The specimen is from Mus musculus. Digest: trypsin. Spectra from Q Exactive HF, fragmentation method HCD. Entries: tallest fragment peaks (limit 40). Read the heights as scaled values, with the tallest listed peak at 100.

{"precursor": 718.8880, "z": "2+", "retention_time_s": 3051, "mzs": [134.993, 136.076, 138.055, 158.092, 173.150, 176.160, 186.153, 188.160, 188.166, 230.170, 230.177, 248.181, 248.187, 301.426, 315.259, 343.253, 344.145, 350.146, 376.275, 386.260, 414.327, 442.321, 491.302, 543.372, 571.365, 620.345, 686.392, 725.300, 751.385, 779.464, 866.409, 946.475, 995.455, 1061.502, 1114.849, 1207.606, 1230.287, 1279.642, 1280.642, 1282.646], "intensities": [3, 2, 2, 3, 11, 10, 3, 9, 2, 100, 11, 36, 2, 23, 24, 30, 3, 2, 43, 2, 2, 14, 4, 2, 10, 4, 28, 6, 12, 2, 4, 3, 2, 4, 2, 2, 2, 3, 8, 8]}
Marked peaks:
mz,ion
376.275,y1 +K[TMT6plex]
491.302,y2 +N[Deamidated]
620.345,y3 +E
751.385,y4 +M
866.409,y5 +D
995.455,y6 +E
343.253,b1 +[TMT6plex]-L
442.321,b2 +V
571.365,b3 +E
686.392,b4 +D
946.475,b6 +ME
1061.502,b7 +N[Deamidated]
315.259,a1
414.327,a2
543.372,a3
344.145,internal VED
230.170,whole tag
ID: [TMT6plex]-LVEDMEN[Deamidated]K[TMT6plex]
Match confidence: 99%
Also possible: none
Modifications: a TMT 6/10/11-plex tag on the N-terminus, deamidation on N7 and a TMT 6/10/11-plex tag on K8 | Calculated monoisotopic mass: 1435.7634 Da | Mass error: -1.4 ppm | Matched intensity: 65% | Bond coverage: 7 of 7 | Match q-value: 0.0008 | From protein: F-actin-capping protein subunit beta (Capzb, P47757) | Neutral mass: 1435.761 Da | Stretches of unproven order: none